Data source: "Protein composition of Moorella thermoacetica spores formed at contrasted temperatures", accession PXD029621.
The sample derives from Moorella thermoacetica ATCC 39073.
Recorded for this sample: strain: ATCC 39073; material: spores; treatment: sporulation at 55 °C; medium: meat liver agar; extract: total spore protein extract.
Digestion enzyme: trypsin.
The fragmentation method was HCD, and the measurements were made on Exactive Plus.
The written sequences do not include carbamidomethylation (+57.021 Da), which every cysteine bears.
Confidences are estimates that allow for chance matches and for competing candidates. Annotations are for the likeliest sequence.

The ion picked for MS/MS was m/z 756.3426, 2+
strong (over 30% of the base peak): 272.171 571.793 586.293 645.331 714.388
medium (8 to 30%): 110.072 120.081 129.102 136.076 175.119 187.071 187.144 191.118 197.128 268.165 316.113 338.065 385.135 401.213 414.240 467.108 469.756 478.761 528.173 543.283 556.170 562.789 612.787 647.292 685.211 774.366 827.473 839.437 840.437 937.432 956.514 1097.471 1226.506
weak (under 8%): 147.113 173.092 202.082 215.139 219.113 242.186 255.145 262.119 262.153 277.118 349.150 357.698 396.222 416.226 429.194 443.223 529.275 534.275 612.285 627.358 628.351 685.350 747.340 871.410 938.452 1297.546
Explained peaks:
y1 175.119
y2 262.153
y6 645.331
y7 774.366
y8 937.432
y9 1097.471
y10 1226.506
y11 1297.546
b2 215.139
y4-H2O 416.226
b2-H2O 197.128
b3-H2O 268.165
a2 187.144
prec-H2O^2 747.340
Imm-Y 136.076
Ranked matches:
1) ITAECYEPNTASR (99%)
Intensity explained: 18%
Bonds covered: 8 of 12
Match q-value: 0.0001
Neutral mass: 1510.671 Da